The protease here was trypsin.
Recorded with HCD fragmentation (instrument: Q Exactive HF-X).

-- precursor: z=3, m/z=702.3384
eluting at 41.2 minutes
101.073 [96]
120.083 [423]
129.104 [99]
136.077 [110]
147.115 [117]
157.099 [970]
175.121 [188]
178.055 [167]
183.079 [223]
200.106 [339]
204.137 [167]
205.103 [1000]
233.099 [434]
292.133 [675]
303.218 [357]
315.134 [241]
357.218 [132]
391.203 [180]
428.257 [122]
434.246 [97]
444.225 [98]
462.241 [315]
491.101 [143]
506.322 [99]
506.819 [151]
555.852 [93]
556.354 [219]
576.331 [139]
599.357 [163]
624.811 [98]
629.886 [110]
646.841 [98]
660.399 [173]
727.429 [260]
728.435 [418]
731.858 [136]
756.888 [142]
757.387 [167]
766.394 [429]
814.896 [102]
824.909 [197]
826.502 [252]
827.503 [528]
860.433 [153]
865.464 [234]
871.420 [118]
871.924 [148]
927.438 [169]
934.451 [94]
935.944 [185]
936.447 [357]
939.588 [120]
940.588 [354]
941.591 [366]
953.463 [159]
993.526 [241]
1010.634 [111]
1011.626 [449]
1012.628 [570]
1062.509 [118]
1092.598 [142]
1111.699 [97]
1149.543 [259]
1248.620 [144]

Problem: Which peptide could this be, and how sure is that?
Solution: AQDAASVDVVSGATHSSEAFR (confidence 0.90)

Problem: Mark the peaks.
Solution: y1 = 175.121 | y8 = 934.451 | y10 = 1062.509 | y11 = 1149.543 | y12 = 1248.620 | y12 2+ = 624.811 | y14 2+ = 731.858 | y16 2+ = 824.909 | y17 2+ = 860.433 | y19 2+ = 953.463 | b2 = 200.106 | b3 = 315.134 | b2-NH3 = 183.079 | imm. Q = 101.073 | imm. F = 120.083
Probably mixed in: SGFVAIVGRPNVGK/2 at m/z 700.91, with y1 = 147.115 | y2 = 204.137 | b3 = 292.133 | b4 = 391.203 | b5 = 462.241 | y7 = 727.429 | y8 = 826.502 | y9 = 939.588